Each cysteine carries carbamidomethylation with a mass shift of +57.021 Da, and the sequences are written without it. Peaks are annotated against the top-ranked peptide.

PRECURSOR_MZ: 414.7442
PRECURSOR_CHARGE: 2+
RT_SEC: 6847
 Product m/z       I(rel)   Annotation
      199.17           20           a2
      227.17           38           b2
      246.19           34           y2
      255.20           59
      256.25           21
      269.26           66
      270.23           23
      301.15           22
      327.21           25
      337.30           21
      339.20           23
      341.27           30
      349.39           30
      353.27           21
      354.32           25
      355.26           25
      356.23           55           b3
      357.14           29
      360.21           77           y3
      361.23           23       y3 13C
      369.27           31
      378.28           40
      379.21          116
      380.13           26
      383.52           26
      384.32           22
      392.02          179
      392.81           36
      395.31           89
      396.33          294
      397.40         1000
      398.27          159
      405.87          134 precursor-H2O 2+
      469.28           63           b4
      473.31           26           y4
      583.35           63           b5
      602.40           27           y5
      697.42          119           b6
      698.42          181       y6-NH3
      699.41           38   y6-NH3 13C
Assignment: LLELNNL
Estimated confidence: 99%
Next best: none
Elemental formula: C37H65N9O12; Error: -1.7 ppm; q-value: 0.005; Order taken from the database: none

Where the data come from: Species: Homo sapiens. Conditions of this sample: material: carotid atherosclerotic plaque tissue; clinical group: carotid atherosclerosis; method: SDS-PAGE in-gel tryptic digest, label-free LC-MS/MS; fraction: gel band 14. Proteins were cut into peptides with trypsin. These are CID spectra. MS2 resolution: low (0.5 m/z tolerance).